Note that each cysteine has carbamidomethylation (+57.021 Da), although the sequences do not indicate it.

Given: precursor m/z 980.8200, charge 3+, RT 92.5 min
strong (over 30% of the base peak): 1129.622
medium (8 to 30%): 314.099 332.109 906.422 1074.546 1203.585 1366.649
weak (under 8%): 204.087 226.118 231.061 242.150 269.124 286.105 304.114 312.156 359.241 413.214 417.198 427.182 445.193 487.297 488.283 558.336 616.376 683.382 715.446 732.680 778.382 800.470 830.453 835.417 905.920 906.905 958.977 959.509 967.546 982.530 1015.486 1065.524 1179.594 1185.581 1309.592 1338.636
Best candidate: (ac)-AGFNKLGLMRDDTIYEDEDVKEAIR
Chance of being right: 0.90
Other candidates: none
Mods: acetylation on the N-terminus
Chemical formula: C127H202N34O44S
Monoisotopic mass: 2939.4335 Da
Precursor mass error: +1.6 ppm
Bonds covered: 9 of 24
Source protein: Cytochrome b-c1 complex subunit 7 (UQCRB, P14927)
Protein positions: 25-49
Species: Homo sapiens
Measured neutral mass: 2939.438 Da
Order not shown by the fragments: A1-R10, D11-I14, E18-D19, A23-R25
Fragment ions:
  359.241 y3
  488.283 y4
  616.376 y5
  715.446 y6
  959.509 y8
  1074.546 y9
  1203.585 y10
  1366.649 y11
  905.920 y15²⁺
  1185.581 y10-H2O
  314.099 DDT-H2O internal
  332.109 DDT internal
  445.193 DDTI internal
  906.422 y15²⁺ M+1

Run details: The sample was taken from Homo sapiens. Sample conditions: material: colon mucosa biopsy (sigmoid); clinical group: healthy control; method: nanoLC C18, Q Exactive Plus, positive DDA, label-free. The spectra were recorded with HCD fragmentation.